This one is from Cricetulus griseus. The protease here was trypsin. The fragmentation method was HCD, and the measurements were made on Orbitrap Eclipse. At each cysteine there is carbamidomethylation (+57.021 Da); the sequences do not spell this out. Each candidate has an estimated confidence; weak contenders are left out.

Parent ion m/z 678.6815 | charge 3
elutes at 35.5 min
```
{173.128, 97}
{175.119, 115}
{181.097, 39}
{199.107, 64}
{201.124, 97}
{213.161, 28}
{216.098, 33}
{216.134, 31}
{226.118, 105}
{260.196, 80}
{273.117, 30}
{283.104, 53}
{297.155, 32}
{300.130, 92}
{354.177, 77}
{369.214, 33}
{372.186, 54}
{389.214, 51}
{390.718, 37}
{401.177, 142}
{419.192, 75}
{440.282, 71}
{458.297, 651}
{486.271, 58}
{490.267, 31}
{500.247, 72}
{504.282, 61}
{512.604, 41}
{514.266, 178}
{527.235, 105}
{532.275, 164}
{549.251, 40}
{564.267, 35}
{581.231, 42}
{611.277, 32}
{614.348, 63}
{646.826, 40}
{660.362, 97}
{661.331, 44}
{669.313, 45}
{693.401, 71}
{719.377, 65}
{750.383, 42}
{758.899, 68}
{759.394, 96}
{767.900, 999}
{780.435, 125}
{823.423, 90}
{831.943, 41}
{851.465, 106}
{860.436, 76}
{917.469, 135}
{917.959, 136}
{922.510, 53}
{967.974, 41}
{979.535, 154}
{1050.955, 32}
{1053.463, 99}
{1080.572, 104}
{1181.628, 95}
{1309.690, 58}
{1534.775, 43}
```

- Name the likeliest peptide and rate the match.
  VTNGQPQQTTGAASGGYIKR - 99%

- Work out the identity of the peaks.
  * 175.12 = y1
* 693.40 = y6
* 780.44 = y7
* 390.72 = y7++
* 851.47 = y8
* 922.51 = y9
* 979.54 = y10
* 490.27 = y10++
* 1080.57 = y11
* 1181.63 = y12
* 1309.69 = y13
* 719.38 = y14++
* 1534.78 = y15
* 767.90 = y15++
* 831.94 = y16++
* 860.44 = y17++
* 917.47 = y18++
* 967.97 = y19++
* 201.12 = b2
* 372.19 = b4
* 500.25 = b5
* 532.28 = y11-NH3++
* 646.83 = y13-NH3++
* 758.90 = y15-H2O++
* 759.39 = y15-NH3++
* 823.42 = y16-NH3++
* 297.16 = b3-H2O
* 354.18 = b4-H2O
* 173.13 = a2
* 216.10 = int(TN)
* 226.12 = int(QP)
* 273.12 = int(TNG)
* 300.13 = int(NGQ)
* 401.18 = int(TNGQ)

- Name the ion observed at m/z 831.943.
  The peak at m/z 831.943 is assigned to y16++, which represents the last 16 residues (QPQQTTGAASGGYIKR), charge 2+.

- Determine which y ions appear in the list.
  y1, y6, y7, y8, y9, y10, y11, y12, y13, y14, y15, y16, y17, y18 and y19.

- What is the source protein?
  Synaptosomal-associated protein (A0A8C2N1W2), residues 133 to 152 (not unique: other genes encoding it, 2).

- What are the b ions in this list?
  b2, b4 and b5.